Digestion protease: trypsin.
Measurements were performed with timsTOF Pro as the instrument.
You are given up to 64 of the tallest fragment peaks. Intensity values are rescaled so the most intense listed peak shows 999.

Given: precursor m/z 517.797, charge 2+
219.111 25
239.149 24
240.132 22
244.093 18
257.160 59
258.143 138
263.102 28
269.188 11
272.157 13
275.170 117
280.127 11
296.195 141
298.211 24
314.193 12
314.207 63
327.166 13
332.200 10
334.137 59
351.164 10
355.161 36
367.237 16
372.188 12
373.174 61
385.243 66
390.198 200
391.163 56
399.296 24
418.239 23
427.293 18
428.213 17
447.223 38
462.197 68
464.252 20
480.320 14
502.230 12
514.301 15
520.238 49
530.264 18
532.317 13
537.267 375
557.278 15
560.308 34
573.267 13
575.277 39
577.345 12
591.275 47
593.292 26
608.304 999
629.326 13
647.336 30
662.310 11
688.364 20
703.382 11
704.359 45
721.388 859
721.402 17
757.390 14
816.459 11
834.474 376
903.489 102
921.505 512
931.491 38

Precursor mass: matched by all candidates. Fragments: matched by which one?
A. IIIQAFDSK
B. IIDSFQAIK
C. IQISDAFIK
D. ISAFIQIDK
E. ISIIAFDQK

Result: E, ISIIAFDQK. b and y ion matches: 1 for A, 2 for B, 1 for C, 4 for D and 9 for E.

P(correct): 0.99
What each peak is: [(219.111, "internal-AF"), (244.093, "internal-DQ"), (257.160, "y2-18"), (258.143, "y2-17"), (263.102, "internal-FD"), (275.170, "y2"), (296.195, "b3-18"), (298.211, "internal-IIA"), (314.207, "b3"), (334.137, "internal-AFD"), (372.188, "y3-18"), (373.174, "y3-17"), (385.243, "internal-SIIA"), (390.198, "y3"), (391.163, "internal-FDQ"), (399.296, "a4"), (427.293, "b4"), (447.223, "internal-IAFD"), (462.197, "internal-AFDQ"), (480.320, "b5-18"), (520.238, "y4-17"), (537.267, "y4"), (591.275, "y5-17"), (608.304, "y5"), (703.382, "y6-18"), (704.359, "y6-17"), (721.388, "y6"), (816.459, "y7-18"), (834.474, "y7"), (903.489, "y8-18"), (921.505, "y8")]